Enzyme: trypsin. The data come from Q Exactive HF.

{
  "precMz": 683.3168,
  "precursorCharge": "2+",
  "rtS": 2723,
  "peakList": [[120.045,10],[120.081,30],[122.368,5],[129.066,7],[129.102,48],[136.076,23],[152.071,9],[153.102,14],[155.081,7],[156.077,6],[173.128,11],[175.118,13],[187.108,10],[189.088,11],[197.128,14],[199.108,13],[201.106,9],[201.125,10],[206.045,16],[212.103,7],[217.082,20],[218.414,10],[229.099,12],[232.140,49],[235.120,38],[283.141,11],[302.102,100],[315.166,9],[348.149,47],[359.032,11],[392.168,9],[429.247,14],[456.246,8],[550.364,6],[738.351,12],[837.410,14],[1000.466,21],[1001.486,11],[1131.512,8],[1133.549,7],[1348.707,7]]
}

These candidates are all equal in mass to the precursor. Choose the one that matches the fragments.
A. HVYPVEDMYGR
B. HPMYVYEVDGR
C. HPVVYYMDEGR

Answer: B, HPMYVYEVDGR.

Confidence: almost certain, 99%
What each peak is: [(232.140, "y2"), (348.149, "b3-H2O"), (235.120, "b2"), (136.076, "imm(Y)"), (1000.466, "y8"), (837.410, "y7"), (175.118, "y1"), (738.351, "y6"), (1131.512, "y9")]